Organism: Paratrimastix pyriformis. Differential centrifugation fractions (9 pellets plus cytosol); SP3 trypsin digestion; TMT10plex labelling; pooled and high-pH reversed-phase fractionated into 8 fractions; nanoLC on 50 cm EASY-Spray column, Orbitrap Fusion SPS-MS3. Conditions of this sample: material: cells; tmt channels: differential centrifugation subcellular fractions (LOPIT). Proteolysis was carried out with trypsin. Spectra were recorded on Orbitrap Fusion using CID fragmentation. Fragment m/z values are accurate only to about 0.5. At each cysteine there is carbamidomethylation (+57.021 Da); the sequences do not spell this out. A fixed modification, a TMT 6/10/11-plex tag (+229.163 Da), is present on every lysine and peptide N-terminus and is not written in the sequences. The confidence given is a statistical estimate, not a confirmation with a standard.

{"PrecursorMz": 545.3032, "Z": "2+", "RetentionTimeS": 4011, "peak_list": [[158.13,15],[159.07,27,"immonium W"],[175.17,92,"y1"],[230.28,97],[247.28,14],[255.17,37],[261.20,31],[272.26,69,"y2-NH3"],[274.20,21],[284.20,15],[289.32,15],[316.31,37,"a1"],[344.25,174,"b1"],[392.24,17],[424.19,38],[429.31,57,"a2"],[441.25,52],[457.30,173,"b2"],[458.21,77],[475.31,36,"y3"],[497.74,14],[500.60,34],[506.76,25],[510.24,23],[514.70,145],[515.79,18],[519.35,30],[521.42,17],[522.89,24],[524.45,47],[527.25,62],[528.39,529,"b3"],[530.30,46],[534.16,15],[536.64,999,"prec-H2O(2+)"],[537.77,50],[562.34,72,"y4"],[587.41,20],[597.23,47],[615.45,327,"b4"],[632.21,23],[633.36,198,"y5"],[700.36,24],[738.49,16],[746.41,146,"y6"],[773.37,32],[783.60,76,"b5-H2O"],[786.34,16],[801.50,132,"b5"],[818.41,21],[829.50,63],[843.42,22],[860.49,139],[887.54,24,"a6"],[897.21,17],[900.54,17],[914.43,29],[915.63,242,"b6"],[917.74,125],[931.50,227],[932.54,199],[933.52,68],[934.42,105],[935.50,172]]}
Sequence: NLASWNR (very high)
PTMs: only the fixed ones | Theoretical neutral mass: 1088.5930 Da | Matched intensity: 59% | Bond coverage: 6 of 6 | From protein: 25.3 kDa vesicle transport protein (PAPYR_937, A0ABQ8UT58) | Neutral mass: 1088.592 Da